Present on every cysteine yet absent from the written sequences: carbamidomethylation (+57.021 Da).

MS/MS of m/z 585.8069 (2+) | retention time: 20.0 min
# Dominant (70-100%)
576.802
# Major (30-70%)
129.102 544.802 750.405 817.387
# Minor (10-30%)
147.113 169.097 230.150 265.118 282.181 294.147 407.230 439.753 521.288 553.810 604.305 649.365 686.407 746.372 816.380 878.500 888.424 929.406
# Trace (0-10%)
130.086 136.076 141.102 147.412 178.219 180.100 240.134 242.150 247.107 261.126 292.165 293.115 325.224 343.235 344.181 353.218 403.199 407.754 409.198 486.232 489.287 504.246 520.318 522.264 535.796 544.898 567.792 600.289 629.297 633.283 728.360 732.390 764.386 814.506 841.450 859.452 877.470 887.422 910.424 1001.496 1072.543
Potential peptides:
1. EYKTEIIM(+15.99)K | 0.99
Mods: oxidation on M8
Elemental formula: C52H87N11O17S
Theoretical neutral mass: 1169.6002 Da
Mass error: -0.8 ppm
Cleavages seen: 8 of 8
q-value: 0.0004
Order taken from the database: none
Peak identities:
| m/z | ion |
|---|---|
| 147.11 | y1 |
| 294.15 | y2 |
| 407.23 | y3 |
| 520.32 | y4 |
| 649.37 | y5 |
| 750.41 | y6 |
| 878.50 | y7 |
| 439.75 | y7++ |
| 521.29 | y8++ |
| 293.12 | b2 |
| 522.26 | b4 |
| 764.39 | b6 |
| 877.47 | b7 |
| 129.10 | y1-H2O |
| 130.09 | y1-NH3 |
| 230.15 | y2-CH4SO |
| 343.24 | y3-CH4SO |
| 686.41 | y6-CH4SO |
| 732.39 | y6-H2O |
| 814.51 | y7-CH4SO |
| 407.75 | y7-CH4SO++ |
| 489.29 | y8-CH4SO++ |
| 403.20 | b3-H2O |
| 504.25 | b4-H2O |
| 633.28 | b5-H2O |
| 746.37 | b6-H2O |
| 859.45 | b7-H2O |
| 265.12 | a2 |
| 553.81 | precursor-CH4SO++ |
| 576.80 | precursor-H2O++ |
| 261.13 | internal-IM(+15.99) |
| 292.17 | internal-YK |
| 344.18 | internal-TEI |
| 136.08 | immonium Y |

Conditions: Experimental condition: run type: standard; material: synthetic tryptic peptide pool. The fragmentation method was HCD, and the measurements were made on Orbitrap Fusion ETD. Material: synthetic peptides.